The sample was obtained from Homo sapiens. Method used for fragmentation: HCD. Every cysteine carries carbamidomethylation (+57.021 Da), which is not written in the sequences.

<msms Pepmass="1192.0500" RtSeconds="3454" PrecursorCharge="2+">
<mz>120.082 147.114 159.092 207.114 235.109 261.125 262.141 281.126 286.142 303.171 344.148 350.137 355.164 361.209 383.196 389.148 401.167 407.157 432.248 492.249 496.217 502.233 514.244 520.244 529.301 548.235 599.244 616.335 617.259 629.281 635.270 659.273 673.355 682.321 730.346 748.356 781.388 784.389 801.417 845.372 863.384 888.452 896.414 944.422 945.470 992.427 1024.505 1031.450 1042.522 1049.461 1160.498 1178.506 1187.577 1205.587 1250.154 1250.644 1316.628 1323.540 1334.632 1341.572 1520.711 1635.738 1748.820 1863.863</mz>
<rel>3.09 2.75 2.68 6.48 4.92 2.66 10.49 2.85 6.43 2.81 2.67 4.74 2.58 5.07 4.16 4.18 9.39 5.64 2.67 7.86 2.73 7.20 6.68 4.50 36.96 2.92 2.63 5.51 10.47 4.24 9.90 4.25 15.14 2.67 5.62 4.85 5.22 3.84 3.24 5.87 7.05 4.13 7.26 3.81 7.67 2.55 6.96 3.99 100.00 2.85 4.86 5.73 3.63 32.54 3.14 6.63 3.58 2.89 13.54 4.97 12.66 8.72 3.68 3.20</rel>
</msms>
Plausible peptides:
1) SFDGLDLDWEYPGSQGSPAVDK (99%)
Calculated mass: 2382.0652 Da
Intensity explained: 87%
Cleavages seen: 20 of 21
Protein: Chitotriosidase-1 (CHIT1, Q13231)
Species: Homo sapiens
Neutral mass: 2382.085 Da
Marked peaks: 120.08 is imm(F), 147.11 is y1, 159.09 is imm(W), 207.11 is a2, 235.11 is b2, 261.13 is int. YP, 262.14 is y2, 286.14 is int. DGL, 344.15 is int. DLD, 350.14 is b3, 361.21 is y3, 383.20 is int. PAVD, 389.15 is b4-H2O, 401.17 is int. DGLD, 407.16 is b4, 432.25 is y4, 492.25 is a5, 502.23 is b5-H2O, 520.24 is b5, 529.30 is y5, 616.34 is y6, 617.26 is b6-H2O, 635.27 is b6, 673.36 is y7, 730.35 is b7-H2O, 748.36 is b7, 784.39 is y8-NH3, 801.42 is y8, 845.37 is b8-H2O, 863.38 is b8, 888.45 is y9, 945.47 is y10, 1024.51 is y11-H2O, 1031.45 is b9-H2O, 1042.52 is y11, 1049.46 is b9, 1160.50 is b10-H2O, 1178.51 is b10, 1187.58 is y12-H2O, 1205.59 is y12, 1316.63 is y13-H2O, 1334.63 is y13, 1341.57 is b11, 1520.71 is y14, 1635.74 is y15, 1748.82 is y16, 1863.86 is y17